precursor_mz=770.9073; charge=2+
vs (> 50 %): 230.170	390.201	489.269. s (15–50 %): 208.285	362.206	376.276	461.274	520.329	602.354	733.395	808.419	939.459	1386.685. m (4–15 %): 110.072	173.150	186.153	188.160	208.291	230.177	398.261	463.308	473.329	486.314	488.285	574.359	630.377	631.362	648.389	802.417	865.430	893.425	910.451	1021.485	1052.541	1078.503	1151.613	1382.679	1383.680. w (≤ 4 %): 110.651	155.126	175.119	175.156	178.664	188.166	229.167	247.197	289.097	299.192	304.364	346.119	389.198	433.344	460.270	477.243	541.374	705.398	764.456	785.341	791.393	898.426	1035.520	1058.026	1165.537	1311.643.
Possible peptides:
- [+229.1629]-C[+57.0215]VIMC[+57.0215]QGSK[+229.1629] [0.99]
Modifications: a TMT 6/10/11-plex tag on the N-terminus, carbamidomethylation on C1, carbamidomethylation on C5 and a TMT 6/10/11-plex tag on K9; Bonds covered: 8 of 8; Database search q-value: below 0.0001; Precursor neutral mass: 1539.800 Da; Order not fixed by the main ion series: none
Peak labels:
cleaved tag: 230.170
b1: 390.201
b2: 489.269
b3: 602.354
a1: 362.206
y6: 939.459
y5: 808.419
y3: 520.329
a2: 461.274
y1: 376.276
b4: 733.395
y4: 648.389
y7: 1052.541
y2: 463.308
b5: 893.425
a3: 574.359
y4-NH3: 631.362
y8: 1151.613
a5: 865.430
b6: 1021.485
y4-H2O: 630.377
b7: 1078.503
y5-NH3: 791.393
internal C[+57.0215]Q: 289.097
a4: 705.398
b8: 1165.537
y7-NH3: 1035.520
internal C[+57.0215]QG: 346.119

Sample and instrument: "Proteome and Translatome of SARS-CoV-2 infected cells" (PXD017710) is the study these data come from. Sample from Homo sapiens. The proteins were cleaved with trypsin. Instrument used: Q Exactive HF. Fragmentation used: HCD.